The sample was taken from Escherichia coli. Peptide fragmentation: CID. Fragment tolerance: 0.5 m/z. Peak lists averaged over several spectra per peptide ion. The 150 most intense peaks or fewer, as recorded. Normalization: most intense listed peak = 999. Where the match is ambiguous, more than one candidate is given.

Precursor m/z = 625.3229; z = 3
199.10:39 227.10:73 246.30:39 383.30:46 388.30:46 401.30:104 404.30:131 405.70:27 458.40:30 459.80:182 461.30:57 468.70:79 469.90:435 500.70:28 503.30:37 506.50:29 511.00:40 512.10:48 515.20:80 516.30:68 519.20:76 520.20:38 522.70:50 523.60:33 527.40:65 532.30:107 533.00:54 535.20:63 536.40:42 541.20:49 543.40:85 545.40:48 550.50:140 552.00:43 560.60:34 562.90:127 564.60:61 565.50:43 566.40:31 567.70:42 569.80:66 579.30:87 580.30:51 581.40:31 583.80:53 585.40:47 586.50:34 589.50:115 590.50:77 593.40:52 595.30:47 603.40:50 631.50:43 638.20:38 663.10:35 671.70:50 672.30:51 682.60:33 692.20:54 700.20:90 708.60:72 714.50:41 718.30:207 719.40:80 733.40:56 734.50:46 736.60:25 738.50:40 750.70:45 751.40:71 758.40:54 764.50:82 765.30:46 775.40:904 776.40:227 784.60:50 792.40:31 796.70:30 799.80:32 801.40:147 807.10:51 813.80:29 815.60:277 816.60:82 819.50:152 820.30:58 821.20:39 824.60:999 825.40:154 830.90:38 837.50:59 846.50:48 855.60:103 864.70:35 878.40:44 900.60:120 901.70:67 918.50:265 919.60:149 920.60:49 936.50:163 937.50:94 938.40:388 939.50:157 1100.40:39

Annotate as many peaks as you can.
404.30 → y4
532.30 → y5
603.40 → y6
718.30 → y7
775.40 → y8
938.40 → y9
469.90 → y9(2+)
562.90 → y11(2+)
700.20 → y14(2+)
824.60 → y16(2+)
227.10 → b2
837.50 → b8
936.50 → b9
550.50 → b10(2+)
764.50 → b15(2+)
515.20 → y5-17
758.40 → y8-17
819.50 → b8-18
918.50 → b9-18
459.80 → b9-18(2+)
855.60 → b17-18(2+)
719.40 → y7 M+1
776.40 → y8 M+1
919.60 → b9-18 M+1
937.50 → b9 M+1
939.50 → y9 M+1

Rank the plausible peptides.
IIFTSSTSVYGDAQGTVK, very high

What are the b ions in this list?
b2, b8, b9, b10 and b15.

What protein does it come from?
Protein YeeZ (yeeZ, P0AD12), residues 107 to 124.

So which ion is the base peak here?
The peak at m/z 824.60 is y16(2+): the last 16 residues (FTSSTSVYGDAQGTVK), charge 2+.